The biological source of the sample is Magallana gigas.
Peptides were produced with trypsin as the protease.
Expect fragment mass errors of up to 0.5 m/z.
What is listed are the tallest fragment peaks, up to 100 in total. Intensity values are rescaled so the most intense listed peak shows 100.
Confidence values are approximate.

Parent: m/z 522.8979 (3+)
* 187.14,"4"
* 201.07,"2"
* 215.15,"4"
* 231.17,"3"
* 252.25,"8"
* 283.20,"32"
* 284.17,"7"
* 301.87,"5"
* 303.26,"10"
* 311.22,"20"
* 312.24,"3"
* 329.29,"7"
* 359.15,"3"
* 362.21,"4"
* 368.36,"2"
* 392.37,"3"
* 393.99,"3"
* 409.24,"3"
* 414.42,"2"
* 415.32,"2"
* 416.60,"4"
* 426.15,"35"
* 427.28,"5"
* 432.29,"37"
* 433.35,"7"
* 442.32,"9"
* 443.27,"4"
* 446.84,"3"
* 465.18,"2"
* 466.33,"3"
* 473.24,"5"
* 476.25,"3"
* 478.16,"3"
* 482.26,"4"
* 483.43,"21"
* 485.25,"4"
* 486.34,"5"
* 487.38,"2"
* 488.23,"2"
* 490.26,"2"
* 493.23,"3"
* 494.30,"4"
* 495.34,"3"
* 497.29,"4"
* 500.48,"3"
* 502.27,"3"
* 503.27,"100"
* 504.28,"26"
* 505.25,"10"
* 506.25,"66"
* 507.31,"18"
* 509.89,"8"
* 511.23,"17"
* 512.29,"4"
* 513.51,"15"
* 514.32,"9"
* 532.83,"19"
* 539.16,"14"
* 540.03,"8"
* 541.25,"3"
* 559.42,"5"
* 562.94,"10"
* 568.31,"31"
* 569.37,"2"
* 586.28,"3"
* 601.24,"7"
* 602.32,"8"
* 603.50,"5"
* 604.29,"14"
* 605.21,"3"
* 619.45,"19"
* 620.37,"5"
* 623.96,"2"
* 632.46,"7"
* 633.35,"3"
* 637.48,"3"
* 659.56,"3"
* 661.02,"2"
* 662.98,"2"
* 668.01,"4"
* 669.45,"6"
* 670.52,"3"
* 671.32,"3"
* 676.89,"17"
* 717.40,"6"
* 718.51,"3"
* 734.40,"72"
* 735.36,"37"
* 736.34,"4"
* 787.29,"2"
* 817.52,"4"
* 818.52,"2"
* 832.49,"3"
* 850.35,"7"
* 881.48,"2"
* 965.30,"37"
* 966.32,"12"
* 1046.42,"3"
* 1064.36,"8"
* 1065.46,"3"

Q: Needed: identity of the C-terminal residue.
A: R, arginine.

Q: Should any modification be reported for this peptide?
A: No, nothing to report.

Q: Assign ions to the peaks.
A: y(2) (303.26), y(3) (432.29), y(4) (503.27), y(5) (602.32), y(6) (717.40), y(7) (832.49), y(8) 2+ (482.26), y(11) 2+ (676.89), b(2) (215.15), b(4) (473.24), b(5) (604.29), b(7) (850.35), b(7) 2+ (426.15), b(8) (965.30), b(8) 2+ (483.43), b(9) (1064.36), b(9) 2+ (532.83), b(10) 2+ (568.31), y(4)-H2O (485.25), b(5)-H2O (586.28), a(2) (187.14), y(3) iso1 (433.35), y(4) iso1 (504.28), b(5) iso1 (605.21), y(6) iso1 (718.51), b(8) iso1 (966.32), b(9) iso1 (1065.46)

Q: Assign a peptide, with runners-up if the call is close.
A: TIEEMMDDVAEQR (confidence 0.99)

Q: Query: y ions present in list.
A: y2, y3, y4, y5, y6, y7, y8 and y11.

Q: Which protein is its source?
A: NADH dehydrogenase [ubiquinone] 1 beta subcomplex subunit 9 (A0A8W8KG45), residues 153 to 165 (other genes whose proteins hold it: 1).